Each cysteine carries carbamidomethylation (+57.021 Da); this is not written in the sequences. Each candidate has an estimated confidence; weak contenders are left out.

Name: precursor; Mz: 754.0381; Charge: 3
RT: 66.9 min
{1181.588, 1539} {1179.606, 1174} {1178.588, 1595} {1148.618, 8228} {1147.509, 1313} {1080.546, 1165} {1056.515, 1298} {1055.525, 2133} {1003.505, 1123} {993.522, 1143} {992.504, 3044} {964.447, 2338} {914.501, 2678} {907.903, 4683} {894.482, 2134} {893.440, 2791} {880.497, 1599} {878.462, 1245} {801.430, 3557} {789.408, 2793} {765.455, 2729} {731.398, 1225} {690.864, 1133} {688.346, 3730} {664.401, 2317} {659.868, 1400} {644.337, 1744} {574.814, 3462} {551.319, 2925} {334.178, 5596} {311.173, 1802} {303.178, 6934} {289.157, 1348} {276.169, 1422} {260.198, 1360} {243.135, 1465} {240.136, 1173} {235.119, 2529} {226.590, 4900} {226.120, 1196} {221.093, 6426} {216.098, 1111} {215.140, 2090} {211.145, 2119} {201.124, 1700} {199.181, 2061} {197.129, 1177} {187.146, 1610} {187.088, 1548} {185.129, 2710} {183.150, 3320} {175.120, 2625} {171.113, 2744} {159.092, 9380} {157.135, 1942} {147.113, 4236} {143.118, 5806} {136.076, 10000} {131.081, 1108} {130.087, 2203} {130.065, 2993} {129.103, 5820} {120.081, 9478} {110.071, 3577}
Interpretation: KILEYMDWGDDETLGTFVK
Assignment confidence: probable
Monoisotopic mass: 2259.0769 Da | Mass error: +6.9 ppm | Intensity explained: 32% | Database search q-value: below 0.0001 | Order not fixed by the main ion series: K1-D7, G9-D11, G15-T16, F17-V18
Interpreted peaks: 120.081 (immonium F), 129.103 (y1-18), 130.087 (y1-17), 136.076 (immonium Y), 147.113 (y1), 159.092 (immonium W), 197.129 (y3^2), 551.319 (y5), 664.401 (y6), 765.455 (y7), 893.440 (b7), 894.482 (y8), 992.504 (y9-17), 1181.588 (y11)

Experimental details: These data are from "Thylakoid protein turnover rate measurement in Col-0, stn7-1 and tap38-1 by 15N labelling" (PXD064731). The sample was prepared from Arabidopsis thaliana. Conditions of this sample: strain: Col-0; genotype: wild type; treatment: 15N metabolic labelling. Protease used: trypsin. The fragmentation method was HCD, and the measurements were made on Orbitrap Exploris 240.